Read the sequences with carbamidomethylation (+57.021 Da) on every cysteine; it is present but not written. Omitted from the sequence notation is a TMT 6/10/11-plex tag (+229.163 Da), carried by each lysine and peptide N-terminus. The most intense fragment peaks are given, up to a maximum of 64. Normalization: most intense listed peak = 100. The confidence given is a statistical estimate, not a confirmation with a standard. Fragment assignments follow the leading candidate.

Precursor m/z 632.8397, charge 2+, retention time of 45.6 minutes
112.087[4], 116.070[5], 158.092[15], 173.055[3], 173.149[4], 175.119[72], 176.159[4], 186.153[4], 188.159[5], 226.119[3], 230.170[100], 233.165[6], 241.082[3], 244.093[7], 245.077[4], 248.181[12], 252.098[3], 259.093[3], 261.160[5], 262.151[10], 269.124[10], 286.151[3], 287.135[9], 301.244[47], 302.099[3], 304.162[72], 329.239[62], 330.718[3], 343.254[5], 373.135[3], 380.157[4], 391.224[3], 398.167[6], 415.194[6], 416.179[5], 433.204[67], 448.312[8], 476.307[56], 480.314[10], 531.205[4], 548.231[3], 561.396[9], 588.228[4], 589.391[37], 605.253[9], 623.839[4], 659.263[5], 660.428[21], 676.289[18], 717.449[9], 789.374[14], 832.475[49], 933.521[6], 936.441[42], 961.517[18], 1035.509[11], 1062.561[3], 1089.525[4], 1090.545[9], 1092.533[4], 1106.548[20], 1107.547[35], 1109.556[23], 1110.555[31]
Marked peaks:
* 175.119 = y1 +R
* 304.162 = y2 +E
* 433.204 = y3 +E
* 548.231 = y4 +D
* 605.253 = y5 +G
* 676.289 = y6 +A
* 789.374 = y7 +I
* 936.441 = y8 +F
* 329.239 = b1 +V
* 476.307 = b2 +F
* 589.391 = b3 +I
* 660.428 = b4 +A
* 717.449 = b5 +G
* 832.475 = b6 +D
* 961.517 = b7 +E
* 158.092 = y1-NH3
* 286.151 = y2-H2O
* 287.135 = y2-NH3
* 415.194 = y3-H2O
* 416.179 = y3-NH3
* 531.205 = y4-NH3
* 588.228 = y5-NH3
* 659.263 = y6-NH3
* 301.244 = a1
* 448.312 = a2
* 561.396 = a3
* 933.521 = a7
* 623.839 = p-H2O 2+
* 173.055 = GD internal
* 233.165 = FI-CO internal
* 241.082 = EE-H2O internal
* 244.093 = AGD internal
* 245.077 = DE internal
* 259.093 = EE internal
* 261.160 = FI internal
* 302.099 = GDE internal
* 373.135 = AGDE internal
* 112.087 = imm. R-NH3
* 230.170 = cleaved tag
Sequence: VFIAGDEER
Chance of being right: 0.99
Mods: only the fixed ones
Theoretical neutral mass: 1263.6662 Da
Precursor mass error: -1.1 ppm
Explained intensity: 78%
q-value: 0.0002
Protein: Inactive tyrosine-protein kinase 7 (Ptk7, Q8BKG3)
Residues: 324-332
Order taken from the database: none

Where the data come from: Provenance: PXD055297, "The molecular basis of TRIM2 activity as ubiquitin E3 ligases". The study's record names Homo sapiens and Mus musculus. Recorded for this sample: method: TMT isobaric labelling, high pH reversed-phase fractionation, nanoLC-MS/MS DDA; fraction: fraction 10. The digesting enzyme was trypsin. Fragmentation used: HCD.